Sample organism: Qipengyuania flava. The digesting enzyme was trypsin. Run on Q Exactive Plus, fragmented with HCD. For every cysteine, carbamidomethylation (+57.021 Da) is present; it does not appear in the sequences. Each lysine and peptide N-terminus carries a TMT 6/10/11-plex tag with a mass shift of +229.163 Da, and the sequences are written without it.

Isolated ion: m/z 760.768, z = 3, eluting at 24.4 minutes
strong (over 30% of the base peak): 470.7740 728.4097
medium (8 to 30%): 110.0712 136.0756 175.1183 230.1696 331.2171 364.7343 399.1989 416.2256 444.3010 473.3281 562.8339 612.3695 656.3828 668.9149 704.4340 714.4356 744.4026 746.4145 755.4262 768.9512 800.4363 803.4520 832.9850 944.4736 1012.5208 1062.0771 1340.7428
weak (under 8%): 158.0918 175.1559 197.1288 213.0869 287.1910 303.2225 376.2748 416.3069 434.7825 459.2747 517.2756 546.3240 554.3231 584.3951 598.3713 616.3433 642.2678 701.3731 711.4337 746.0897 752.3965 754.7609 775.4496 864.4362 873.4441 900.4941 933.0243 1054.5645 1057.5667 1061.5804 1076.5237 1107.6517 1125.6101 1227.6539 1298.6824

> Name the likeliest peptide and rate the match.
{"TQLRPDLAVIAEQVTPGSR": "secure"}

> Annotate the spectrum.
175.12 y1 | 416.23 y4 | 517.28 y5 | 616.34 y6 | 744.40 y7 | 873.44 y8 | 944.47 y9 | 1057.57 y10 | 1227.65 y12 | 1340.74 y13 | 331.22 b1 | 459.27 b2 | 364.73 b4 2+ | 470.77 b6 2+ | 562.83 b8 2+ | 612.37 b9 2+ | 668.91 b10 2+ | 704.43 b11 2+ | 768.95 b12 2+ | 832.99 b13 2+ | 933.02 b15 2+ | 158.09 y1-NH3 | 399.20 y4-NH3 | 711.43 b4-NH3 | 1107.65 b8-NH3 | 554.32 b8-NH3 2+ | 303.22 a1 | 754.76 prec-H2O 3+ | 213.09 internal PD | 230.17 intact tag
Probably co-isolated: TLPDFPM(+15.99)INAR, charge 2, m/z 760.41; its peaks: 444.30 b2 | 656.38 b4 | 803.45 b5 | 864.44 y7 | 1076.52 y9